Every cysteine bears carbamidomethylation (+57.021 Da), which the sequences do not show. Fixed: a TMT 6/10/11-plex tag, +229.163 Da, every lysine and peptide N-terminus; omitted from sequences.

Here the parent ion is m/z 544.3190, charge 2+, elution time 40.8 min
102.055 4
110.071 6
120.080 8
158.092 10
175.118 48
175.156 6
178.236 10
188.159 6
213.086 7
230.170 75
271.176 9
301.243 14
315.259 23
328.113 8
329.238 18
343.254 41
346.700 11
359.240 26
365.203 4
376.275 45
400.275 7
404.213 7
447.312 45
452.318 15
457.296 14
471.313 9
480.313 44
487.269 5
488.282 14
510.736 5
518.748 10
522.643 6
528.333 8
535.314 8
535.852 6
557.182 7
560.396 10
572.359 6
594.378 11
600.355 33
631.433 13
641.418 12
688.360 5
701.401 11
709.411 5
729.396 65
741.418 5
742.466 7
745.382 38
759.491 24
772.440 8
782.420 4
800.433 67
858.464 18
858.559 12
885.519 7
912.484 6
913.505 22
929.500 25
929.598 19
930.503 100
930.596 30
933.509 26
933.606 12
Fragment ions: cleaved tag (230.170); b6 (800.433); b5 (729.396); y1 (175.118); b1 (343.254); y7 (745.382); b4 (600.355); y3 (359.240); a1 (315.259); y4 (488.282); a5 (701.401); y1-NH3 (158.092); y2-NH3 (271.176); b3 (471.313); precursor-H2O 2+ (535.314); a6 (772.440); b2 (400.275); a4 (572.359); y6 (688.360); E immonium (102.055); b6-H2O (782.420)
Best candidate: LGAEEALR - near certain, 99%
PTMs: only the fixed ones
Explained intensity: 43%
Bonds covered: 7 of 7
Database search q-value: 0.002
Source protein: BD-FAE-like domain-containing protein (AFMID, A0ABI7ZWC9)
Residues: 35-42
Taxon: Felis catus
Neutral mass: 1086.623 Da
Order taken from the database: none

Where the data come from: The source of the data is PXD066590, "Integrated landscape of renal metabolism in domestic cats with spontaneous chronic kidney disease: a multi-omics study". The sample was prepared from Felis catus. Recorded for this sample: material: kidney cortex. Protein cleavage by trypsin. Data were collected on Orbitrap Fusion Lumos.